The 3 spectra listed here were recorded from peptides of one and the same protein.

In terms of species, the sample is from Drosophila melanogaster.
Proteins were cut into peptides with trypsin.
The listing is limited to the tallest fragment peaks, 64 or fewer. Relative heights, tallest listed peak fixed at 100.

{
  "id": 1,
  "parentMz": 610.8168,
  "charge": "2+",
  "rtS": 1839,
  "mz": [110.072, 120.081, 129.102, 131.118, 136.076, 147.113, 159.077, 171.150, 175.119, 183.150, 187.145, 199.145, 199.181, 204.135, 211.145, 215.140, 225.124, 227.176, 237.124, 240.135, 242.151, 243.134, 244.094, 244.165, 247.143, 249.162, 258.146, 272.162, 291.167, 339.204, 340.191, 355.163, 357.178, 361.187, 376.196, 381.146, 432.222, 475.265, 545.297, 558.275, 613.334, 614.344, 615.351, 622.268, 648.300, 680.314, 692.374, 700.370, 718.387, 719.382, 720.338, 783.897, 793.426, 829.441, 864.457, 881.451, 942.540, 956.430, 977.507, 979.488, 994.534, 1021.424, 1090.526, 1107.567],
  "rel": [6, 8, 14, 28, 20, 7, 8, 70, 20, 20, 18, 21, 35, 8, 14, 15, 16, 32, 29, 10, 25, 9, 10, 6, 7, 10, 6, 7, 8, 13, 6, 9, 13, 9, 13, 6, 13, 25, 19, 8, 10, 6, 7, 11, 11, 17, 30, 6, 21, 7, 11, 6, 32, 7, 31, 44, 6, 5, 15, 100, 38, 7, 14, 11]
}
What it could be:
- LQDATFLAGER: almost certain
What each peak is:
- F immonium, 120.081
- y1, 175.119
- b2-NH3, 225.124
- b2, 242.151
- b3, 357.178
- y3, 361.187
- y4, 432.222
- y6, 692.374
- y7, 793.426
- y8, 864.457
- y9, 979.488
- y10-NH3, 1090.526

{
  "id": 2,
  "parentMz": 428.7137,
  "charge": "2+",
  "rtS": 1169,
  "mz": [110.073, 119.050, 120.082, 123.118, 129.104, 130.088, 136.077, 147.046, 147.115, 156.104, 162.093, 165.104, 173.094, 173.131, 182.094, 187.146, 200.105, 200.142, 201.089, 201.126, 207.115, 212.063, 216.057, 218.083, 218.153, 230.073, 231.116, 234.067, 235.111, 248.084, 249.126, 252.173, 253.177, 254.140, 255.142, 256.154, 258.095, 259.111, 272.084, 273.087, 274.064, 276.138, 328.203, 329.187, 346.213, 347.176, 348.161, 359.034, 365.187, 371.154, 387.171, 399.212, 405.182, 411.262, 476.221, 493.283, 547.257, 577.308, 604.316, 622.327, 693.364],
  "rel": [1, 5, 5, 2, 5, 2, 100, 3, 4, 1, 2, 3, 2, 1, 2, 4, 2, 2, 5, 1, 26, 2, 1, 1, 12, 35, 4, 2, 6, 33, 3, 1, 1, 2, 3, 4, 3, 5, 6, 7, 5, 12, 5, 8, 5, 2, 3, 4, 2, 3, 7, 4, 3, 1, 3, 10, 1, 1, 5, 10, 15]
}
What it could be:
- YAEFQAK: almost certain
What each peak is:
- F immonium, 120.082
- y1-H2O, 129.104
- y1-NH3, 130.088
- Y immonium, 136.077
- y1, 147.115
- AE-CO internal, 173.094
- QA internal, 200.105
- y2-H2O, 200.142
- AE internal, 201.089
- y2-NH3, 201.126
- a2, 207.115
- y2, 218.153
- b2, 235.111
- FQ internal, 276.138
- y3-H2O, 328.203
- y3-NH3, 329.187
- y3, 346.213
- FQA internal, 347.176
- AEF internal, 348.161
- EFQ-H2O internal, 387.171
- EFQ internal, 405.182
- AEFQ internal, 476.221
- y4, 493.283
- y5-H2O, 604.316
- y5, 622.327
- y6, 693.364

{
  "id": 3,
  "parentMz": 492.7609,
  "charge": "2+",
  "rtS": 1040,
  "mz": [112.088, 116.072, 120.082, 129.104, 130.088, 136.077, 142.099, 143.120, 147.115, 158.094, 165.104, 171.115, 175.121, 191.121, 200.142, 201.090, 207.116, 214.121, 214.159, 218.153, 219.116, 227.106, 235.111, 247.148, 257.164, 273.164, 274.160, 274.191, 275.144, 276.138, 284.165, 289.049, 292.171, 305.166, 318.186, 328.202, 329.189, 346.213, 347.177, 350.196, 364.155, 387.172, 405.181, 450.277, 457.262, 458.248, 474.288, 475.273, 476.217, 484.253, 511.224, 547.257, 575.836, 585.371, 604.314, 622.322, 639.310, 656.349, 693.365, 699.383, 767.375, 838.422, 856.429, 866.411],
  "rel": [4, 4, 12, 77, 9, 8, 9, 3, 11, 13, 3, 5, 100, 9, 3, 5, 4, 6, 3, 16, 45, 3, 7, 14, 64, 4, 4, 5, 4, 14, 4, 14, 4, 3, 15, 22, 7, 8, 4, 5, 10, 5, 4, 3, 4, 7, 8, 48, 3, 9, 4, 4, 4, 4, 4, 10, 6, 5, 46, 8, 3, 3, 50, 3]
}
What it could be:
- KYAEFQAK: almost certain
What each peak is:
- F immonium, 120.082
- y1-H2O, 129.104
- y1-NH3, 130.088
- Y immonium, 136.077
- y1, 147.115
- y2-H2O, 200.142
- y2, 218.153
- y4++, 247.148
- b2-H2O, 274.160
- b2-NH3, 275.144
- b2, 292.171
- y3-H2O, 328.202
- y3-NH3, 329.189
- y3, 346.213
- FQA internal, 347.177
- YAE internal, 364.155
- EFQ-H2O internal, 387.172
- EFQ internal, 405.181
- y4-H2O, 475.273
- AEFQ internal, 476.217
- precursor-NH3++, 484.253
- YAEF internal, 511.224
- y5-H2O, 604.314
- y5, 622.322
- b5, 639.310
- y6, 693.365
- b6, 767.375
- b7, 838.422
- y7, 856.429

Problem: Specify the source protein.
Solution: Elongation factor 1-gamma (eEF1gamma, Q9NJH0).

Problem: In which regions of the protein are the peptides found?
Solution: LQDATFLAGER (142-152), KYAEFQAK (216-223), YAEFQAK (217-223).

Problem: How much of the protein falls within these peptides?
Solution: 19/431 residues (4%).